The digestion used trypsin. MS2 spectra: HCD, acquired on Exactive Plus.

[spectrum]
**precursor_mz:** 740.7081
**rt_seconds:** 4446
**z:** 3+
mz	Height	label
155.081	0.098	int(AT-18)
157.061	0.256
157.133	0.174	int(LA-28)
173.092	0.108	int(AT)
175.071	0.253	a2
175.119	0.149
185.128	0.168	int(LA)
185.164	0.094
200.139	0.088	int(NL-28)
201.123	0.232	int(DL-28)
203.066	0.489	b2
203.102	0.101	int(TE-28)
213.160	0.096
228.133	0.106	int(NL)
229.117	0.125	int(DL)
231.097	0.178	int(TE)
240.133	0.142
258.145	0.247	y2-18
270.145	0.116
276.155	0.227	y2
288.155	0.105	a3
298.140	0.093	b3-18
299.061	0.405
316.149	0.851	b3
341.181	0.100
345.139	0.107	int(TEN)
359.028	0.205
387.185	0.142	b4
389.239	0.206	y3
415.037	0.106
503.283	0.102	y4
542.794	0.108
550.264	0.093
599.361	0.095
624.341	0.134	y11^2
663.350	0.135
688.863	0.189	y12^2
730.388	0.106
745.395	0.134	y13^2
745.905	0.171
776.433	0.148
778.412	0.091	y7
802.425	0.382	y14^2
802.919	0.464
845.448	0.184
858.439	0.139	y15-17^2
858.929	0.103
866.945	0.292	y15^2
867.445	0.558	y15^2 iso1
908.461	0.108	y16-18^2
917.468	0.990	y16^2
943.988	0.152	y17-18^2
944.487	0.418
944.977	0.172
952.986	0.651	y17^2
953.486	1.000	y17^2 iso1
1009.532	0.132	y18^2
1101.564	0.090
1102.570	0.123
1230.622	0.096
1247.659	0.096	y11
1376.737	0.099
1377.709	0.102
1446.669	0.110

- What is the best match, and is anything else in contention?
  SDLATENLEALREGFANLEK
Match probability: 99%